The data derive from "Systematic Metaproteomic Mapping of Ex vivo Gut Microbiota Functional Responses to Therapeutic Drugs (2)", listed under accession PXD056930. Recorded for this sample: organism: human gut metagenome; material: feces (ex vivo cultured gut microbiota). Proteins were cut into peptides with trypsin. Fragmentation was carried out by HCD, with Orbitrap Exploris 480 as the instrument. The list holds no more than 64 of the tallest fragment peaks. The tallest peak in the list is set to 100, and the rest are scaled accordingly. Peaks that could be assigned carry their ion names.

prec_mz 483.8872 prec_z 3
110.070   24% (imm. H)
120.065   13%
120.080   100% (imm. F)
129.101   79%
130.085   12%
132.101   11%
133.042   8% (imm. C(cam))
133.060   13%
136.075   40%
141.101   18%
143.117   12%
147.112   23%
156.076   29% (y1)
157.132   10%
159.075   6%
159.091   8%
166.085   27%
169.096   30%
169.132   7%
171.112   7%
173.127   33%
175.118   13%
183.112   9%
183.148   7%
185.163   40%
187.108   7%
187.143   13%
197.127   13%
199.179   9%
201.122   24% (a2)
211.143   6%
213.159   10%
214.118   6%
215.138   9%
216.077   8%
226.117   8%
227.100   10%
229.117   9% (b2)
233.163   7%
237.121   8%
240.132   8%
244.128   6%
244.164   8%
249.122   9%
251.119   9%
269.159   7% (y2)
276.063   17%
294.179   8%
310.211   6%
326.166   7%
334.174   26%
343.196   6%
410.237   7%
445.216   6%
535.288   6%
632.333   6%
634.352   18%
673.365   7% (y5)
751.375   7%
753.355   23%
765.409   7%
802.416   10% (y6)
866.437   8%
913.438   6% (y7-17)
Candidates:
1. IDC[Carbamidomethyl]MQEFEKLH (prob. 0.70)